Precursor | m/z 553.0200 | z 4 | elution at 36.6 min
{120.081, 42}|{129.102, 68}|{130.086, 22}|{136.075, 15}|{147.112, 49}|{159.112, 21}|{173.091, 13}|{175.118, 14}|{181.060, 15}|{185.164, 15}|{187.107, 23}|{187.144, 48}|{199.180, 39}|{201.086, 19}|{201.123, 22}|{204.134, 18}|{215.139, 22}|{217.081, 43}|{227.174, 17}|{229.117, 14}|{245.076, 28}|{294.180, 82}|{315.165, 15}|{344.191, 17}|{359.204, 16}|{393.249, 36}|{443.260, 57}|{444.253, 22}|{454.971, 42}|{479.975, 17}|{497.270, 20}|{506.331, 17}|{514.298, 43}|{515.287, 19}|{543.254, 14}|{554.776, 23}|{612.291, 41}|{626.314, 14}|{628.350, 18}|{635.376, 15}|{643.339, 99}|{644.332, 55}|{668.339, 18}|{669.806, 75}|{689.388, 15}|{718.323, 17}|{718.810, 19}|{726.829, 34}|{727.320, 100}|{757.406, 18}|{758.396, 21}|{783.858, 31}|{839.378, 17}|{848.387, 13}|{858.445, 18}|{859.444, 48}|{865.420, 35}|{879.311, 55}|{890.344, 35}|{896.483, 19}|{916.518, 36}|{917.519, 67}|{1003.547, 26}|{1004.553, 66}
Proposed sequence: KSQVAELN[Deamidated]DDDKDDEIVFK (0.75); or KSQVAELNDDDKDDEIVFK via the M+1 peak (0.15)
Precursor neutral mass: 2208.051 Da
Peak annotations, taking the likeliest candidate:
727.320,y12^2+
643.339,b6
294.180,y2
669.806,y11^2+
129.102,y1-18
443.260,b4
147.112,y1
514.298,b5
217.081,internal DE-28
120.081,Imm-F
612.291,y10^2+
393.249,y3
865.420,y7
783.858,y13^2+
245.076,internal DE
554.776,y9^2+
130.086,y1-17
201.123,internal LN[Deamidated]-28
497.270,y8^2+
201.086,internal AE
718.810,y12-17^2+
839.378,y14-18^2+
344.191,b3
506.331,y4
635.376,y5
315.165,internal SQV
229.117,internal LN[Deamidated]
626.314,b6-17
173.091,internal AE-28
848.387,y14^2+

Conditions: Sample organism: Homo sapiens. Enzyme: trypsin. Peptide fragmentation: HCD.